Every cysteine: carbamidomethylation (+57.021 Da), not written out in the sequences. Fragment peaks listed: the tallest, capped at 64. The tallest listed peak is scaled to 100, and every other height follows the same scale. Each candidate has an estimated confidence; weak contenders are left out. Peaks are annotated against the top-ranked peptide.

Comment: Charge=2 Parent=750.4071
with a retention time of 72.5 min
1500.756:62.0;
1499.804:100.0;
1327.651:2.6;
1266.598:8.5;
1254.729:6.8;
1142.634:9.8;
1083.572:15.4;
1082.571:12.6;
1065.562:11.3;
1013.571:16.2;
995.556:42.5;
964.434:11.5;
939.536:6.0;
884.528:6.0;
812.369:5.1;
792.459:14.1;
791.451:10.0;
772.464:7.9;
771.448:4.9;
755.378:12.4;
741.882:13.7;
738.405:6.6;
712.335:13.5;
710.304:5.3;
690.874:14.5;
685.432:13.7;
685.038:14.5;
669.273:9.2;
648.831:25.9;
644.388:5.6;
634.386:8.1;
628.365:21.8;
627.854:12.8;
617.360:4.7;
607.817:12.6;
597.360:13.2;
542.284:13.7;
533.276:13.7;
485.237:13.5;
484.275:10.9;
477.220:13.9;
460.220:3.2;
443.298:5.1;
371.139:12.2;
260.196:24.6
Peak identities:
995.556	y8-H2O
260.196	y2
1013.571	y8
741.882	precursor-NH3^2
712.335	b6-NH3
627.854	y10^2
484.275	internal-IQEI
634.386	y5
884.528	y7
771.448	y6
617.360	y5-NH3
Peptide call: MNIQEIHNLFLK [99%]
PTMs: none
Mass error: +2.0 ppm
Bonds covered: 6 of 11
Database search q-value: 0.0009
Protein's organism: Flavobacterium johnsoniae
Observed mass: 1498.800 Da

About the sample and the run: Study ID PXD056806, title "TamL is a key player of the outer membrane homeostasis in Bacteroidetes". Organism(s): Flavobacterium johnsoniae. Experimental condition: medium: CYE medium. Digestion: trypsin. Run on timsTOF Pro.